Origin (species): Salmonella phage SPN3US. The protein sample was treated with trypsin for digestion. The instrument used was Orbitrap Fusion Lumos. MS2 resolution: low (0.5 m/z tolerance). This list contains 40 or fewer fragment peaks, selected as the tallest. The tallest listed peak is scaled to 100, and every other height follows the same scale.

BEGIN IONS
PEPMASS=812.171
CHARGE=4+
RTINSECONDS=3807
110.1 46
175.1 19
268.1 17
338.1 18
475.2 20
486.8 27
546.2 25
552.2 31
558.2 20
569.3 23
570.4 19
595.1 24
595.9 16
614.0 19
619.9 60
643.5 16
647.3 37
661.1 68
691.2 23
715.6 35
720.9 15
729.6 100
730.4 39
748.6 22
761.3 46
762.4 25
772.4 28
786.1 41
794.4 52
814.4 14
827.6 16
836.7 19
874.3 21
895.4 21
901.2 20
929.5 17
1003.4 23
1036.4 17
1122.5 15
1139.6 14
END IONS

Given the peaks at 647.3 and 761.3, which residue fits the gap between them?
Measured gap 114.0 versus residue mass 114.0: a match to asparagine (N).

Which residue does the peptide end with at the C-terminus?
Arginine [R].

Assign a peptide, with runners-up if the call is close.
NQRPTRPLLLMHITQGVDGDELNTAHYR [very high, 99%]

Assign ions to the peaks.
b(12) 2+ 729.6
b(11) 2+ 661.1
b(16) 3+ 619.9
y(6) 761.3
imm. H 110.1
b(13) 2+ 786.1
y(5) 647.3
y(6) iso1 762.4
y(4) 546.2
b(18) 3+ 691.2
y(8) 1003.4
b(20) 3+ 748.6
y(7) 874.3
y(3) 475.2
b(14) 3+ 558.2
b(14) 2+ 836.7
y(1) 175.1
y(2) 338.1
b(18) 2+ 1036.4
b(14)-H2O 2+ 827.6
b(20) 2+ 1122.5

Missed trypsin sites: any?
Zero missed sites.

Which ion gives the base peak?
The peak at m/z 729.6 comes from b(12) 2+, that is, the first 12 residues (NQRPTRPLLLMH), charge 2+.